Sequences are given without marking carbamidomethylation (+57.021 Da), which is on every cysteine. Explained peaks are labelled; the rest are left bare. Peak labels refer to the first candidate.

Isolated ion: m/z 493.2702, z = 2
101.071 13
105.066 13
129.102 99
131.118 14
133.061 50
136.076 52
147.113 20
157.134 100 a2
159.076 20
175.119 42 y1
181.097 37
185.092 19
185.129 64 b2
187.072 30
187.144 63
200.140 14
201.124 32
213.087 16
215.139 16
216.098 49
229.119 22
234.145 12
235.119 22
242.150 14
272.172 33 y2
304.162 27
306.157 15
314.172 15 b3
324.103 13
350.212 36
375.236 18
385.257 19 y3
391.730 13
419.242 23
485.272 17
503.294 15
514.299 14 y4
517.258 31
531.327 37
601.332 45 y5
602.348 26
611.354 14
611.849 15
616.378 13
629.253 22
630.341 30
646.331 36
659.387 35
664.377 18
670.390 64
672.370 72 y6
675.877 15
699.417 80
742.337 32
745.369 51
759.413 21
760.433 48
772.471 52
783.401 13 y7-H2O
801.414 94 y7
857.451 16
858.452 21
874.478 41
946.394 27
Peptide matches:
1. ALEASEIPR, 0.99
Modifications: none; Molecular formula: C42H72N12O15; Precursor mass error: +1.9 ppm; Matched intensity: 25%; Bonds covered: 7 of 8; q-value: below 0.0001; Observed mass: 984.526 Da; Residues whose order the peaks leave open: A1-L2

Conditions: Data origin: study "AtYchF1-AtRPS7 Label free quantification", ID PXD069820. The sample comes from Arabidopsis thaliana. Experimental condition: material: whole seedlings; time: 11 days old. Protease for the digest: trypsin. Data were collected with HCD fragmentation on Orbitrap Fusion Lumos.